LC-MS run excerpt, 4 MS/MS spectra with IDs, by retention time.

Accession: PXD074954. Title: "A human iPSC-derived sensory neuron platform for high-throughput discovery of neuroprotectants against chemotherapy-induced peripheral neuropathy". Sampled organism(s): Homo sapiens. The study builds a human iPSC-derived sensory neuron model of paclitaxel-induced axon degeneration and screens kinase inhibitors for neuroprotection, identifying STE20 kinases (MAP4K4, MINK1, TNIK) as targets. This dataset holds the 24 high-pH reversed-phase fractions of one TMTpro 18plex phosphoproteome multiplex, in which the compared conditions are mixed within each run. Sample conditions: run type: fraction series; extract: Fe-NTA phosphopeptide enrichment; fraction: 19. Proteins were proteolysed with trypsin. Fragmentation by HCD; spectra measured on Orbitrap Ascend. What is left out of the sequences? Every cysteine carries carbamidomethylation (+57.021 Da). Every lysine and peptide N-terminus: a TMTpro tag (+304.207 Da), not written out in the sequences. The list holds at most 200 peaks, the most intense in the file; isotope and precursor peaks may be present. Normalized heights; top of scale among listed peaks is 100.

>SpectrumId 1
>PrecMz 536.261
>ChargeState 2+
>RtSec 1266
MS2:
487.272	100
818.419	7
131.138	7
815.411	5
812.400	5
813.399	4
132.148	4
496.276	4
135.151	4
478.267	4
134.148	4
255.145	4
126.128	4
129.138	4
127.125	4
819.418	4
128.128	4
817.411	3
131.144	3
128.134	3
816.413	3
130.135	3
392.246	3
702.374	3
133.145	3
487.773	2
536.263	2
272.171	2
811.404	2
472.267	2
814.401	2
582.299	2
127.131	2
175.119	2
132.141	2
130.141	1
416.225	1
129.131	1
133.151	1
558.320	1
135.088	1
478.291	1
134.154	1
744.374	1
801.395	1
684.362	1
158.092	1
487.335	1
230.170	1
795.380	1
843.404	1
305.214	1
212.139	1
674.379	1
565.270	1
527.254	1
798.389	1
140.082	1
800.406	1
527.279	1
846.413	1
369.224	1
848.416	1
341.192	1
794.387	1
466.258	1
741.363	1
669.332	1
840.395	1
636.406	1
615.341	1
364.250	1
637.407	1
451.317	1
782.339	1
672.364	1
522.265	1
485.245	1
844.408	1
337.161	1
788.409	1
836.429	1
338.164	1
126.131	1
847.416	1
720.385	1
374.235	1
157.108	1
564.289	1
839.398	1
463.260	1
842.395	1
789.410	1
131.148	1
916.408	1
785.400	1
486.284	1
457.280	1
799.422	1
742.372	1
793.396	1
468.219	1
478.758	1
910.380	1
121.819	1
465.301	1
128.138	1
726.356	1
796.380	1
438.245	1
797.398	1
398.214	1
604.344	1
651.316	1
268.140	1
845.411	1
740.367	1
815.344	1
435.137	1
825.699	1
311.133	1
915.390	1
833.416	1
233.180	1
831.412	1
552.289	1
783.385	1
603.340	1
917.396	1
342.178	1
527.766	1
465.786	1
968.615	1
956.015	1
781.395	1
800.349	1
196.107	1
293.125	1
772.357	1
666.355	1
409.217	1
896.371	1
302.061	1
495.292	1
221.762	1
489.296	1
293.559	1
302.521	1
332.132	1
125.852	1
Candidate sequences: {"SPS(+79.97)GSPR": 0.85, "S(+79.97)PSGSPR": 0.05, "SPSGS(+79.97)PR": 0.05}
Same sequence; the site is what is uncertain.
Formula: C35[13C]7H72N11[15N]2O17P
Calculated mass: 1070.5082 Da
Assignments, taking the likeliest candidate:
* 126.13 = tag reporter
* 126.13 = tag reporter
* 127.13 = tag reporter
* 127.13 = tag reporter
* 128.13 = tag reporter
* 128.13 = tag reporter
* 128.14 = tag reporter
* 129.13 = tag reporter
* 129.14 = tag reporter
* 130.14 = tag reporter
* 130.14 = tag reporter
* 131.14 = tag reporter
* 131.14 = tag reporter
* 131.15 = tag reporter
* 132.14 = tag reporter
* 132.15 = tag reporter
* 133.15 = tag reporter
* 133.15 = tag reporter
* 134.15 = tag reporter
* 134.15 = tag reporter
* 135.15 = tag reporter
* 157.11 = y1-H2O
* 158.09 = y1-NH3
* 175.12 = y1
* 255.15 = y2-NH3
* 272.17 = y2
* 305.21 = intact tag
* 332.13 = y6-NH3++
* 341.19 = y3-H2O
* 342.18 = y3-NH3
* 364.25 = a1
* 392.25 = b1
* 398.21 = y4-H2O
* 416.23 = y4
* 485.25 = y5-H3PO4
* 487.27 = parent-H3PO4++
* 487.77 = parent-H3PO4++ 13C
* 489.30 = b2
* 527.25 = parent-H2O++
* 536.26 = parent++
* 558.32 = b3-H3PO4
* 582.30 = y6-H3PO4
* 615.34 = b4-H3PO4
* 702.37 = b5-H3PO4
* 772.36 = a5
* 782.34 = b5-H2O
* 799.42 = b6-H3PO4
* 800.35 = b5

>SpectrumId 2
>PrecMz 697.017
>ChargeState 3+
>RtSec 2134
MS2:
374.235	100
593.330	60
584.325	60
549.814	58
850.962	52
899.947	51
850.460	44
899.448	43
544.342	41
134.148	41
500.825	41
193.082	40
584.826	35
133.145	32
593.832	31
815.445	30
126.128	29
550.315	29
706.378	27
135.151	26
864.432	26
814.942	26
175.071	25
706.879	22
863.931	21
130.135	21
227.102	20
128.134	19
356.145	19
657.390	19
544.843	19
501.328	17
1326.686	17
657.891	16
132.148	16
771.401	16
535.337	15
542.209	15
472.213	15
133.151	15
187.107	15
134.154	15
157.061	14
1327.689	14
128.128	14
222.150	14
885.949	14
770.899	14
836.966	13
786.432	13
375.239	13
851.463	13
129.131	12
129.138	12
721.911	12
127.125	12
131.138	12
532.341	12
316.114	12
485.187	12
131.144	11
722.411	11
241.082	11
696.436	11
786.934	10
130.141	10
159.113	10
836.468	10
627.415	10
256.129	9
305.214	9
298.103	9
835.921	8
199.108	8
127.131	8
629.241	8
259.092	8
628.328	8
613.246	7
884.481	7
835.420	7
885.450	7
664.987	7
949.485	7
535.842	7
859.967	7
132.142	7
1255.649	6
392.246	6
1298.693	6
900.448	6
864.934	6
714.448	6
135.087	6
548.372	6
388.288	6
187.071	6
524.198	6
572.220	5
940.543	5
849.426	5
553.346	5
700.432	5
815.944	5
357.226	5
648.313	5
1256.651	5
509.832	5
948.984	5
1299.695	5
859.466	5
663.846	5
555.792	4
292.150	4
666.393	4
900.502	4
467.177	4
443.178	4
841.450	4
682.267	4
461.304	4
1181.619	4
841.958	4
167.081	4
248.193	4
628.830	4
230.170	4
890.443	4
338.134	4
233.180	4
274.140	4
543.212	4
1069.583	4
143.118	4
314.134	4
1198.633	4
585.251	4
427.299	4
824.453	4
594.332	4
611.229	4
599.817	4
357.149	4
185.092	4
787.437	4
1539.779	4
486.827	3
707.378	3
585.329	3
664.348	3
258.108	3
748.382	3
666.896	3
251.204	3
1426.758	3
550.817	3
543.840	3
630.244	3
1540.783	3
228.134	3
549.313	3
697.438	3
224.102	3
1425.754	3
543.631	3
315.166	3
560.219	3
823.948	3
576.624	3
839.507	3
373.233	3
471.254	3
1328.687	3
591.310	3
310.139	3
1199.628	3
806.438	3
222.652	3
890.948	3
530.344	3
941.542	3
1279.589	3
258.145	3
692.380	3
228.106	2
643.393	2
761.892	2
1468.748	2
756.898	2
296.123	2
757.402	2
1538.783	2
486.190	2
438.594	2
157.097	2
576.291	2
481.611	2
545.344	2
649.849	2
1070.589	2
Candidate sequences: {"S(+79.97)PPKSPEEEGAVSS": 0.98}
Formula: C74[13C]14H144N17[15N]4O34P
Calculated mass: 2088.0273 Da
Assignments:
* 126.13 = tag reporter
* 127.13 = tag reporter
* 127.13 = tag reporter
* 128.13 = tag reporter
* 128.13 = tag reporter
* 129.13 = tag reporter
* 129.14 = tag reporter
* 130.14 = tag reporter
* 130.14 = tag reporter
* 131.14 = tag reporter
* 131.14 = tag reporter
* 132.14 = tag reporter
* 132.15 = tag reporter
* 133.15 = tag reporter
* 133.15 = tag reporter
* 134.15 = tag reporter
* 134.15 = tag reporter
* 135.15 = tag reporter
* 157.10 = int SP-CO
* 159.11 = int VS-CO
* 167.08 = int SP-H2O
* 175.07 = y2-H2O
* 185.09 = int SP
* 187.07 = int EG
* 187.11 = int VS
* 193.08 = y2
* 199.11 = int PE-CO
* 227.10 = int PE
* 228.11 = int PE 13C
* 228.13 = int GAV
* 241.08 = int EE-H2O
* 258.11 = int EGA
* 258.15 = int AVS
* 259.09 = int EE
* 274.14 = y3-H2O
* 292.15 = y3
* 296.12 = int SPE-H2O
* 298.10 = int EEG-H2O
* 305.21 = intact tag
* 314.13 = int SPE
* 315.17 = int GAVS
* 316.11 = int EEG
* 338.13 = int PEE-H2O
* 356.15 = int PEE
* 357.15 = int PEE 13C
* 443.18 = int SPEE
* 472.21 = b1
* 485.19 = int PEEE
* 486.19 = int PEEE 13C
* 500.83 = b4-H3PO4++
* 501.33 = b4-H3PO4++ 13C
* 542.21 = int PEEEG
* 543.21 = int PEEEG 13C
* 544.34 = b5-H3PO4++
* 544.84 = b5-H3PO4++ 13C
* 545.34 = b5-H3PO4++ 13C2
* 549.81 = b4++
* 550.32 = b4++ 13C
* 550.82 = b4++ 13C2
* 584.33 = b5-H2O++
* 584.83 = b5-H2O++ 13C
* 585.33 = b5-H2O++ 13C2
* 593.33 = b5++
* 593.83 = b5++ 13C
* 594.33 = b5++ 13C2
* 613.25 = int PEEEGA
* 627.42 = int PPK
* 648.31 = b3-H2O
* 657.39 = b7-H3PO4++
* 657.89 = b7-H3PO4++ 13C
* 706.38 = b7++
* 706.88 = b7++ 13C
* 707.38 = b7++ 13C2
* 714.45 = int PPKS
* 721.91 = b8-H3PO4++
* 722.41 = b8-H3PO4++ 13C
* 761.89 = b8-H2O++
* 770.90 = b8++
* 771.40 = b8++ 13C
* 786.43 = b9-H3PO4++
* 786.93 = b9-H3PO4++ 13C
* 787.44 = b9-H3PO4++ 13C2
* 814.94 = b10-H3PO4++
* 815.45 = b10-H3PO4++ 13C
* 815.94 = b10-H3PO4++ 13C2
* 835.42 = b9++
* 835.92 = b9++ 13C
* 850.46 = b11-H3PO4++
* 850.96 = b11-H3PO4++ 13C
* 851.46 = b11-H3PO4++ 13C2
* 863.93 = b10++
* 864.43 = b10++ 13C
* 864.93 = b10++ 13C2
* 890.44 = b11-H2O++
* 890.95 = b11-H2O++ 13C
* 899.45 = b11++
* 899.95 = b11++ 13C
* 900.45 = b11++ 13C2
* 940.54 = int PPKSPE
* 941.54 = int PPKSPE 13C
* 948.98 = b12++
* 949.49 = b12++ 13C

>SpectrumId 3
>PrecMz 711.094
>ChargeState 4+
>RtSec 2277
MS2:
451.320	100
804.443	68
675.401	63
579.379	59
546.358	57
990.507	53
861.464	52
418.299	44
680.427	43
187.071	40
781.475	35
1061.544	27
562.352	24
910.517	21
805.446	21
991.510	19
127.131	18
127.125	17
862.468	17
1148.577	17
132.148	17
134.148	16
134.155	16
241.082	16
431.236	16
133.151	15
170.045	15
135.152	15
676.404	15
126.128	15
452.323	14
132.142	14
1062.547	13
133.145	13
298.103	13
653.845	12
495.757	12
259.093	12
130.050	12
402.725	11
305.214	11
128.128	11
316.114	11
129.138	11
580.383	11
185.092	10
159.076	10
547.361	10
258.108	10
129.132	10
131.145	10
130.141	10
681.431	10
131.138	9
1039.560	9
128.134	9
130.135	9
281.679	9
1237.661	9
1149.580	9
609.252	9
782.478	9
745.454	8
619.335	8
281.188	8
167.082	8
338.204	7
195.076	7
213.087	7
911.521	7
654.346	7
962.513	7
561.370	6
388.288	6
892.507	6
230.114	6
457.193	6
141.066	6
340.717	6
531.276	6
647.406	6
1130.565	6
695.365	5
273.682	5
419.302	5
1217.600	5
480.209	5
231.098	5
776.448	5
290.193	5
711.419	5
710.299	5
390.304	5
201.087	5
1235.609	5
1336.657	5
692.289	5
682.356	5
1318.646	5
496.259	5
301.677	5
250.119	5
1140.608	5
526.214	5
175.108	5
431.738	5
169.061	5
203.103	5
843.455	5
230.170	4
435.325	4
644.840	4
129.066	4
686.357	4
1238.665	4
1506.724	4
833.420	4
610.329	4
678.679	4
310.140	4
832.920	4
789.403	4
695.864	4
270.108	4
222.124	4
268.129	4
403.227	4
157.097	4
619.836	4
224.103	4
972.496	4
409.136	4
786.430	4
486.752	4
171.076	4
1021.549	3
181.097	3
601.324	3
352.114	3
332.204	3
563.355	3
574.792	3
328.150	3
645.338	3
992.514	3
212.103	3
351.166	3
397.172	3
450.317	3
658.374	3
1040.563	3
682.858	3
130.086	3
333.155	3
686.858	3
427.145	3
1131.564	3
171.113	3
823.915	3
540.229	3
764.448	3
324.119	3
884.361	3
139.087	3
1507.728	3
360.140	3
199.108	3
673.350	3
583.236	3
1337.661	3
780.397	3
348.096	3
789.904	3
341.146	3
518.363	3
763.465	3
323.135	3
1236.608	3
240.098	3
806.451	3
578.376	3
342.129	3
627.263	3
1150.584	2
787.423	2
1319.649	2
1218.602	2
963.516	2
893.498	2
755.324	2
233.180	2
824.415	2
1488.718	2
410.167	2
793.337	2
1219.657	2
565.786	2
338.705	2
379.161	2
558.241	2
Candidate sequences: {"LQEEGEASSTTS(+79.97)PTEETTQK": 0.98}
Formula: C102[13C]14H192N25[15N]4O50P
Calculated mass: 2840.3462 Da
Assignments:
* 126.13 = tag reporter
* 127.13 = tag reporter
* 127.13 = tag reporter
* 128.13 = tag reporter
* 128.13 = tag reporter
* 129.13 = tag reporter
* 129.14 = tag reporter
* 130.14 = tag reporter
* 130.14 = tag reporter
* 131.14 = tag reporter
* 131.15 = tag reporter
* 132.14 = tag reporter
* 132.15 = tag reporter
* 133.15 = tag reporter
* 133.15 = tag reporter
* 134.15 = tag reporter
* 134.16 = tag reporter
* 135.15 = tag reporter
* 141.07 = int AS-H2O
* 159.08 = int AS
* 169.06 = int EG-H2O
* 171.11 = int PT-CO
* 175.11 = int TT-CO
* 181.10 = int PT-H2O
* 185.09 = int TT-H2O
* 187.07 = int EG
* 199.11 = int PT
* 201.09 = int EA
* 203.10 = int TT
* 212.10 = int TQ-H2O
* 213.09 = int TE-H2O
* 230.11 = int TQ
* 231.10 = int TE
* 240.10 = int QE-H2O
* 241.08 = int EE-H2O
* 258.11 = int QE
* 259.09 = int EE
* 281.68 = y2-NH3++
* 290.19 = y2++
* 298.10 = int EEG-H2O
* 305.21 = intact tag
* 310.14 = int PTE-H2O
* 316.11 = int EEG
* 328.15 = int PTE
* 332.20 = y3-NH3++
* 340.72 = y3++
* 342.13 = int TEE-H2O
* 360.14 = int TEE
* 390.30 = a1
* 418.30 = b1
* 419.30 = b1 13C
* 451.32 = y1
* 452.32 = y1 13C
* 457.19 = int PTEE
* 518.36 = a2
* 546.36 = b2
* 547.36 = b2 13C
* 558.24 = int PTEET
* 561.37 = y2-H2O
* 562.35 = y2-NH3
* 563.36 = y2-NH3 13C
* 579.38 = y2
* 580.38 = y2 13C
* 610.33 = y8-H2O++
* 619.34 = y8++
* 619.84 = y8++ 13C
* 647.41 = a3
* 653.85 = y9-H3PO4++
* 654.35 = y9-H3PO4++ 13C
* 658.37 = b3-NH3
* 675.40 = b3
* 676.40 = b3 13C
* 680.43 = y3
* 681.43 = y3 13C
* 763.47 = y4-H2O
* 764.45 = y4-NH3
* 776.45 = a4
* 781.48 = y4
* 782.48 = y4 13C
* 786.43 = b4-H2O
* 787.42 = b4-NH3
* 804.44 = b4
* 805.45 = b4 13C
* 806.45 = b4 13C2
* 843.46 = b5-H2O
* 861.46 = b5
* 862.47 = b5 13C
* 892.51 = y5-H2O
* 893.50 = y5-NH3
* 910.52 = y5
* 911.52 = y5 13C
* 962.51 = a6
* 963.52 = a6 13C
* 972.50 = b6-H2O
* 990.51 = b6
* 991.51 = b6 13C
* 992.51 = b6 13C2
* 1021.55 = y6-H2O
* 1039.56 = y6
* 1040.56 = y6 13C
* 1061.54 = b7
* 1062.55 = b7 13C
* 1130.57 = b8-H2O
* 1131.56 = b8-H2O 13C
* 1140.61 = y7
* 1148.58 = b8
* 1149.58 = b8 13C
* 1150.58 = b8 13C2
* 1217.60 = b9-H2O
* 1218.60 = b9-H2O 13C
* 1219.66 = y8-H2O
* 1235.61 = b9
* 1236.61 = b9 13C
* 1237.66 = y8
* 1238.67 = y8 13C
* 1318.65 = b10-H2O
* 1319.65 = b10-H2O 13C
* 1336.66 = b10
* 1337.66 = b10 13C
* 1506.72 = b12-H3PO4
* 1507.73 = b12-H3PO4 13C

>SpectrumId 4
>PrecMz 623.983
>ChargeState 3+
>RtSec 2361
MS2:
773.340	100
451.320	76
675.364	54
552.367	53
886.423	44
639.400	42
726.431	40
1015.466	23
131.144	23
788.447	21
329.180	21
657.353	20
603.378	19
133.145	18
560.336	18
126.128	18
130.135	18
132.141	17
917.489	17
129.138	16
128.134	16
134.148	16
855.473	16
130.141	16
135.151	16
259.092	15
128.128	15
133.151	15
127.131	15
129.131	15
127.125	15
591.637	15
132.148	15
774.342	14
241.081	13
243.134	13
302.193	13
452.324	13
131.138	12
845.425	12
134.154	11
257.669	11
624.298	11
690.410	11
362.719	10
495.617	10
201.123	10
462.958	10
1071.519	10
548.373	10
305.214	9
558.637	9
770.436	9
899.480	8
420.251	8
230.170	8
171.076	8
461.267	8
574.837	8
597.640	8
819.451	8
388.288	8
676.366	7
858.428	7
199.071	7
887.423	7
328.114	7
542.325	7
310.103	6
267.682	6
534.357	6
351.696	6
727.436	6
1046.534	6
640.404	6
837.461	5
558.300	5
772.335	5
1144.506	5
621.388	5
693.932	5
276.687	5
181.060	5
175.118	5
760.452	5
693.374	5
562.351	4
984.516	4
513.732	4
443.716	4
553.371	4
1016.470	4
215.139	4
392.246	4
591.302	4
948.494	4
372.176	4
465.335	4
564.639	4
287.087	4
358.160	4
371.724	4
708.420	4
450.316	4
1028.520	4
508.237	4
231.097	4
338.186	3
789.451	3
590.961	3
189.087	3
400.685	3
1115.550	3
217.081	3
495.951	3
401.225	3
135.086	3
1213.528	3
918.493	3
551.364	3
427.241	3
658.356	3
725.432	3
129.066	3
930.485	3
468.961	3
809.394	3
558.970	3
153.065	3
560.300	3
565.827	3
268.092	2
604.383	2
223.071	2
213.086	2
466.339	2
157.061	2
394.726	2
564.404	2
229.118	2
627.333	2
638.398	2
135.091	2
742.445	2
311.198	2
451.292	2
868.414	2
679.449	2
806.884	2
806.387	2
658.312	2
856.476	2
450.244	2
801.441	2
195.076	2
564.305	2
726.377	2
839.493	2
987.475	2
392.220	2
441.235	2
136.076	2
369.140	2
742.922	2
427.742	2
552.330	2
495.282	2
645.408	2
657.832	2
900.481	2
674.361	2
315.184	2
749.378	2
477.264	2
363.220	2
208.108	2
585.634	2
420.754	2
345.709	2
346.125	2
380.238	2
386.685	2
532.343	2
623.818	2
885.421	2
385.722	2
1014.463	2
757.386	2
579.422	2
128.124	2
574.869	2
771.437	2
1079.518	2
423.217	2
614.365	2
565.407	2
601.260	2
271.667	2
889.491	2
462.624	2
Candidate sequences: {"SS(+79.97)VDLEESSTK": 0.95}
Formula: C63[13C]14H131N14[15N]4O32P
Calculated mass: 1868.9265 Da
Assignments:
* 126.13 = tag reporter
* 127.13 = tag reporter
* 127.13 = tag reporter
* 128.12 = tag reporter
* 128.13 = tag reporter
* 128.13 = tag reporter
* 129.13 = tag reporter
* 129.14 = tag reporter
* 130.14 = tag reporter
* 130.14 = tag reporter
* 131.14 = tag reporter
* 131.14 = tag reporter
* 132.14 = tag reporter
* 132.15 = tag reporter
* 133.15 = tag reporter
* 133.15 = tag reporter
* 134.15 = tag reporter
* 134.15 = tag reporter
* 135.15 = tag reporter
* 171.08 = int ST-H2O
* 189.09 = int ST
* 199.07 = int ES-H2O
* 201.12 = int DL-CO
* 215.14 = int LE-CO
* 217.08 = int ES
* 229.12 = int DL
* 231.10 = int EE-CO
* 241.08 = int EE-H2O
* 243.13 = int LE
* 259.09 = int EE
* 267.68 = y2-H2O++
* 276.69 = y2++
* 305.21 = intact tag
* 311.20 = y3-H2O++
* 328.11 = int EES-H2O
* 346.13 = int EES
* 358.16 = int DLE
* 372.18 = int LEE
* 392.25 = b1
* 451.32 = y1
* 452.32 = y1 13C
* 461.27 = b2-H3PO4
* 534.36 = y2-H2O
* 552.37 = y2
* 553.37 = y2 13C
* 560.34 = b3-H3PO4
* 621.39 = y3-H2O
* 639.40 = y3
* 640.40 = y3 13C
* 658.31 = b3
* 675.36 = b4-H3PO4
* 676.37 = b4-H3PO4 13C
* 708.42 = y4-H2O
* 726.43 = y4
* 727.44 = y4 13C
* 773.34 = b4
* 774.34 = b4 13C
* 788.45 = b5-H3PO4
* 789.45 = b5-H3PO4 13C
* 837.46 = y5-H2O
* 855.47 = y5
* 856.48 = y5 13C
* 858.43 = a5
* 868.41 = b5-H2O
* 886.42 = b5
* 887.42 = b5 13C
* 917.49 = b6-H3PO4
* 918.49 = b6-H3PO4 13C
* 984.52 = y6
* 987.48 = a6
* 1015.47 = b6
* 1016.47 = b6 13C
* 1046.53 = b7-H3PO4
* 1144.51 = b7
* 1213.53 = b8-H2O